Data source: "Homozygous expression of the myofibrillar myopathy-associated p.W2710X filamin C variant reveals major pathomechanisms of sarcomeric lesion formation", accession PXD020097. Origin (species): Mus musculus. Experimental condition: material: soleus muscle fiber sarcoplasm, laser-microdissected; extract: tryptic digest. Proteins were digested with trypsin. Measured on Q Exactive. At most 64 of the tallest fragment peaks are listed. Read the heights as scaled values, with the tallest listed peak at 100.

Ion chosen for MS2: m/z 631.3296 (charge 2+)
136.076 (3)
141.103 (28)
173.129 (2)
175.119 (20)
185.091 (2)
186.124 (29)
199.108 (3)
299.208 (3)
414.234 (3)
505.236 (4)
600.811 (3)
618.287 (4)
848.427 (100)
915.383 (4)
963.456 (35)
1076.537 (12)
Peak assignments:
| m/z | ion |
|---|---|
| 175.12 | y1 +R |
| 848.43 | y7 |
| 963.46 | y8 +D |
| 1076.54 | y9 +L |
| 186.12 | b1 +(+57.02)-K |
| 299.21 | b2 +L |
| 414.23 | b3 +D |
| 136.08 | immonium Y |
Match: (+57.02)-KLDPAYQVDR (confidence 30%) or K(+57.02)LDPAYQVDR (confidence 10%) or something else (confidence 60%)
The fragments leave the site open.
Measured neutral mass: 1260.645 Da